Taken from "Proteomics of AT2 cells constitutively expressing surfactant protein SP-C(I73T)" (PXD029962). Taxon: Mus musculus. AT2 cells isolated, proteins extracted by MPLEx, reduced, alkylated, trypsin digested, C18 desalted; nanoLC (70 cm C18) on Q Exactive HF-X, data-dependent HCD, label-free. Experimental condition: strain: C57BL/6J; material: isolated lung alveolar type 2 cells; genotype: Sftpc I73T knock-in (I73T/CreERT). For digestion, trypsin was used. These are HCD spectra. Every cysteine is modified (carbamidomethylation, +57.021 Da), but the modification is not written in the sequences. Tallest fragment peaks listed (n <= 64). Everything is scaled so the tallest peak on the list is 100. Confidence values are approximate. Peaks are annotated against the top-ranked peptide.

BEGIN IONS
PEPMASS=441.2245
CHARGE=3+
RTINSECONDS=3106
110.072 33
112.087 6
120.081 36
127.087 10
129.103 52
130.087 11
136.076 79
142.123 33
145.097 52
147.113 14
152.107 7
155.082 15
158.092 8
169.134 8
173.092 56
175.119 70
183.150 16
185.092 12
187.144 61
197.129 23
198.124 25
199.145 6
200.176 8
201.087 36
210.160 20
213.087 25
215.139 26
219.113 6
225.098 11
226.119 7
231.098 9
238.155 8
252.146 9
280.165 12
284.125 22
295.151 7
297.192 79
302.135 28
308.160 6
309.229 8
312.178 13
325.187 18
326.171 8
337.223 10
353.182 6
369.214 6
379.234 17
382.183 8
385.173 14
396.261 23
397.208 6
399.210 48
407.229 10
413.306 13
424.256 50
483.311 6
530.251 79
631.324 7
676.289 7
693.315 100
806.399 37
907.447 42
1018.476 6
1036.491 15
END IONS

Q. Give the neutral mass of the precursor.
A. Result 1320.652 Da; calc: (m/z − 1.00728) × 3.

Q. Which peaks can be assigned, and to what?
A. y1 +R = 175.119, y2 +H = 312.178, y3 +S = 399.210, y4 +M = 530.251, y5 +Y = 693.315, y6 +L = 806.399, y7 +T = 907.447, y8 +E = 1036.491, b2 +IT = 215.139, y1-NH3 = 158.092, y2-NH3 = 295.151, y3-NH3 = 382.183, y5-NH3 = 676.289, y8-H2O = 1018.476, b2-H2O = 197.129, b4-H2O = 397.208, a2 = 187.144, internal-TA-CO = 145.097, internal-TA-H2O = 155.082, internal-TA = 173.092, internal-AE = 201.087, internal-ET-H2O = 213.087, internal-SH = 225.098, internal-ET = 231.098, internal-TAE-H2O = 284.125, internal-TAE = 302.135, imm H = 110.072, imm R-NH3 = 112.087, imm Y = 136.076

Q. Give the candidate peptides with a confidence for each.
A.
1. ITAETLYMSHR: firm

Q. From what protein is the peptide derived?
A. Extended synaptotagmin-1 (Esyt1, Q3U7R1), residues 105 to 115.

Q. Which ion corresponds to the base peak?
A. The m/z 693.315 peak is y5, meaning the last 5 residues (YMSHR), charge 1+.

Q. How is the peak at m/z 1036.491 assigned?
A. m/z 1036.491 is due to y8, that is, the last 8 residues (ETLYMSHR), charge 1+.